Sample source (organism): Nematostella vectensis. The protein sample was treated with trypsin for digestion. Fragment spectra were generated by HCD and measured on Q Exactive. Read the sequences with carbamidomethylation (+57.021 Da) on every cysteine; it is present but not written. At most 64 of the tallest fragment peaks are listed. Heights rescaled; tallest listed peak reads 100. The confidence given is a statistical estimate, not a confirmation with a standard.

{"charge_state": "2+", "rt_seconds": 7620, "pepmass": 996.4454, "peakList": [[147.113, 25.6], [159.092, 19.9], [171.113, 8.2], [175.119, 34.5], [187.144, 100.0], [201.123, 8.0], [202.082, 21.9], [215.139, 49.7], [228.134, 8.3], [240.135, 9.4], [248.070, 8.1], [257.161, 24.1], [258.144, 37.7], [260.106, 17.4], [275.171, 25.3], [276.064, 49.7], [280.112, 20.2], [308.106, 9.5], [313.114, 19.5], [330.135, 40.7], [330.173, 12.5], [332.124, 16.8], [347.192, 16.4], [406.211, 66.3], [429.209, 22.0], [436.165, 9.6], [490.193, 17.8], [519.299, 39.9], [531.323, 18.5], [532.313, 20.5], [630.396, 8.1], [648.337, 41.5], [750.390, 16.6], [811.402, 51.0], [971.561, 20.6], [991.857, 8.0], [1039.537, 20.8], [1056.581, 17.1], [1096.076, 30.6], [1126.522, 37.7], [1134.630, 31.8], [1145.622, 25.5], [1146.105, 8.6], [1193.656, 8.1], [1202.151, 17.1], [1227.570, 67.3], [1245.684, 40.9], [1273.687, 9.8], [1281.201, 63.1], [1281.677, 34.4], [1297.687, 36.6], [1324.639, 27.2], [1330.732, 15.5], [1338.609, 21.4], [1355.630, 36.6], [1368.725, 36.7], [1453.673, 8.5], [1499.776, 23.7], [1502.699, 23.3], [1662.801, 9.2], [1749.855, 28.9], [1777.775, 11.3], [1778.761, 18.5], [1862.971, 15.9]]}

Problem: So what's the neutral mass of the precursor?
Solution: 1990.876 Da, the result of (m/z minus 1.00728) times 2.

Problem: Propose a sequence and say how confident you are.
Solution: TLDCFQTEWYELMQK
Confidence: 0.99
Runners-up: none found

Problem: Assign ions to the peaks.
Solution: y1 +K 147.113 | y2 +Q 275.171 | y3 +M 406.211 | y4 +L 519.299 | y5 +E 648.337 | y6 +Y 811.402 | y8 +EW 1126.522 | y9 +T 1227.570 | y10 +Q 1355.630 | y11 +F 1502.699 | b2 +TL 215.139 | b4 +DC 490.193 | y2-H2O 257.161 | y2-NH3 258.144 | y10-NH3 1338.609 | a2 187.144 | internal DC-CO 248.070 | internal MQ 260.106 | internal DC 276.064 | internal CF-CO 280.112 | internal CF 308.106 | internal CFQ 436.165 | immonium W 159.092

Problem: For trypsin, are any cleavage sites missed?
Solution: Count: 0.